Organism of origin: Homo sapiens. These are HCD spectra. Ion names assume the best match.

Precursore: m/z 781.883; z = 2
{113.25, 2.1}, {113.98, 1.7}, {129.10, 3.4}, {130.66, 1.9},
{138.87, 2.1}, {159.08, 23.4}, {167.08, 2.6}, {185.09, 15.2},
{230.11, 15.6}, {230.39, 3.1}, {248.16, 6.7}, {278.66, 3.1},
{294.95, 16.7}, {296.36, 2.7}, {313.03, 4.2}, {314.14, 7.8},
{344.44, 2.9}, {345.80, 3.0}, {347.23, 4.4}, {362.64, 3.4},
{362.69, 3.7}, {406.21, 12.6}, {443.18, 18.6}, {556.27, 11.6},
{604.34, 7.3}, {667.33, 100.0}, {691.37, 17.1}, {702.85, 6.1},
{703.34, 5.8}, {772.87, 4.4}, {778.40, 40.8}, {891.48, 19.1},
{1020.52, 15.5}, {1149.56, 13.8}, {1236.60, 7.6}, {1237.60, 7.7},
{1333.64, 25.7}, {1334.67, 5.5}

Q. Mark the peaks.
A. 248.16 [y2], 347.23 [y3], 604.34 [y6], 691.37 [y7], 778.40 [y8], 891.48 [y9], 1020.52 [y10], 1149.56 [y11], 1236.60 [y12], 1333.64 [y13], 667.33 [y13(2+)], 702.85 [y14(2+)], 159.08 [b2], 230.11 [b3], 129.10 [y1-18], 772.87 [precursor-18(2+)], 167.08 [int(PS-18)], 185.09 [int(PS)], 314.14 [int(PSE)], 443.18 [int(PSEE)], 556.27 [int(PSEEL)], 1237.60 [y12 iso1]

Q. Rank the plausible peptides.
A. TGAPSEELSSAGEVTK - near certain

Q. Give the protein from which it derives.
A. GON-4-like protein (GON4L, Q3T8J9), residues 1358 to 1373.

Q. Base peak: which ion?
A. The peak at m/z 667.33 is y13(2+): the last 13 residues (PSEELSSAGEVTK), charge 2+.

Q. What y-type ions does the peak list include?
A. y2, y3, y6, y7, y8, y9, y10, y11, y12, y13 and y14.

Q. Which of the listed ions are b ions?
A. b2 and b3.